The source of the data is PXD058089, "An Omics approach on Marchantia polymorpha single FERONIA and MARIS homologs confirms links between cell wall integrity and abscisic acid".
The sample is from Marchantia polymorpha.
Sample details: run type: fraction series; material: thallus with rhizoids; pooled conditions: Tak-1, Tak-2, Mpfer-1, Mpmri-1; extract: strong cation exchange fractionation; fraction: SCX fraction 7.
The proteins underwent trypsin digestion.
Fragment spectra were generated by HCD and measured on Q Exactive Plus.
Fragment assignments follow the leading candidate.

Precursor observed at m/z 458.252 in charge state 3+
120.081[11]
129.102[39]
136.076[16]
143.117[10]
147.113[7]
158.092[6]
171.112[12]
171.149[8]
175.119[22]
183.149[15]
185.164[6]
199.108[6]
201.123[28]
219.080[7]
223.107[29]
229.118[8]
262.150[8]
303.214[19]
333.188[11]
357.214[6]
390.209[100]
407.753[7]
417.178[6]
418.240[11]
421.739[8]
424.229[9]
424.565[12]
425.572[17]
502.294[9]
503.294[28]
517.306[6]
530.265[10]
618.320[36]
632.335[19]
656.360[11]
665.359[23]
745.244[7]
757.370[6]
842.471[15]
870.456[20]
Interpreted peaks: 175.119 (y1+) | 262.150 (y2+) | 333.188 (y3+) | 390.209 (y4+) | 503.294 (y5+) | 618.320 (y6+) | 357.214 (b3+) | 656.360 (b6+) | 870.456 (b8+) | 158.092 (y1-NH3+) | 143.117 (int LG-CO) | 171.112 (int LG) | 201.123 (int DI-CO) | 229.118 (int DI)
Candidates:
- LKDIEGVDLGASR	0.98
Modified residues: none
Theoretical neutral mass: 1371.7358 Da
Intensity explained: 48%
Backbone bonds with an ion: 8 of 12
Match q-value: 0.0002
Measured neutral mass: 1371.734 Da
Residues whose order the peaks leave open: L1-D3, I4-G6